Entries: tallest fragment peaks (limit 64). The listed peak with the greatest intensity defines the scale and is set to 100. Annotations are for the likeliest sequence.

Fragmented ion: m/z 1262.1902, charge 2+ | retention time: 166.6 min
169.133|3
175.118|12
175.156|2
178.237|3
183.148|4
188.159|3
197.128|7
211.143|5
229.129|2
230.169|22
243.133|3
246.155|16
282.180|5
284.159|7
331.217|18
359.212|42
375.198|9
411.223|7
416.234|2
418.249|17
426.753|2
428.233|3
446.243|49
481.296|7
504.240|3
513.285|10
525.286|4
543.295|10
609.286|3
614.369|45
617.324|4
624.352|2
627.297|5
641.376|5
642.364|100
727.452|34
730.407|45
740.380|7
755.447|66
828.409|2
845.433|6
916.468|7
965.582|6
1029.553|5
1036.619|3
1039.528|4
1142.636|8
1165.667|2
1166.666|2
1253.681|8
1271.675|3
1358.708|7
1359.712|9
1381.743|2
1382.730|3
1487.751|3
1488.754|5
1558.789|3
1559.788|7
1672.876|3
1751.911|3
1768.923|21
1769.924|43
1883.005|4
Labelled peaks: y(1)+ +R at 175.118, y(2)+ +A at 246.155, y(3)+ +E at 375.198, y(4)+ +E at 504.240, y(5)+ +L at 617.324, y(6)+ +I at 730.407, y(7)+ +D at 845.433, y(8)+ +A at 916.468, y(9)+ +L at 1029.553, y(10)+ +L at 1142.636, y(11)+ +E at 1271.675, y(12)+ +S at 1358.708, y(13)+ +E at 1487.751, y(14)+ +A at 1558.789, y(16)+ +PL at 1768.923, b(1)+ +(tmt)-E at 359.212, b(2)+ +S at 446.243, b(3)+ +P at 543.295, b(4)+ +V at 642.364, b(5)+ +I at 755.447, b(7)+ +PL at 965.582, b(8)+ +A at 1036.619, b(9)+ +E at 1165.667, b(11)+ +SE at 1381.743, y(2)-NH3+ at 229.129, y(7)-NH3+ at 828.409, y(16)-NH3+ at 1751.911, b(2)-H2O+ at 428.233, b(3)-H2O+ at 525.286, b(4)-H2O+ at 624.352, a(1)+ at 331.217, a(2)+ at 418.249, a(4)+ at 614.369, a(5)+ at 727.452, parent-NH3++ at 1253.681, internal PV-CO at 169.133, internal IP-CO at 183.148, internal PV at 197.128, internal IP at 211.143, internal EL at 243.133, internal PLA at 282.180, internal SPV at 284.159, internal PLAE at 411.223, internal PLAESE at 627.297, intact tag at 230.169, b(9)+ M+1 at 1166.666, y(12)+ M+1 at 1359.712, b(11)+ M+1 at 1382.730, y(13)+ M+1 at 1488.754, y(16)+ M+1 at 1769.924
Likeliest peptide: (tmt)-ESPVIPLAESELLADILEEAR [confident, 99%]
Modifications: a TMT 6/10/11-plex tag on the N-terminus
Monoisotopic mass: 2522.3682 Da
Error: -0.9 ppm
Bond coverage: 19 of 20
Protein match: Trans-1,2-dihydrobenzene-1,2-diol dehydrogenase (BAX, A0ABI7Y8B6)
Position in protein: 303-323
Residues the ladder does not order: P6-L7

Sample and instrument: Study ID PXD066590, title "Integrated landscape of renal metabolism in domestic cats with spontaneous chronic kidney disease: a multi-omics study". Source organism: Felis catus. The sample: material: kidney cortex. The peptides result from digestion with trypsin. Data were collected on Orbitrap Fusion Lumos.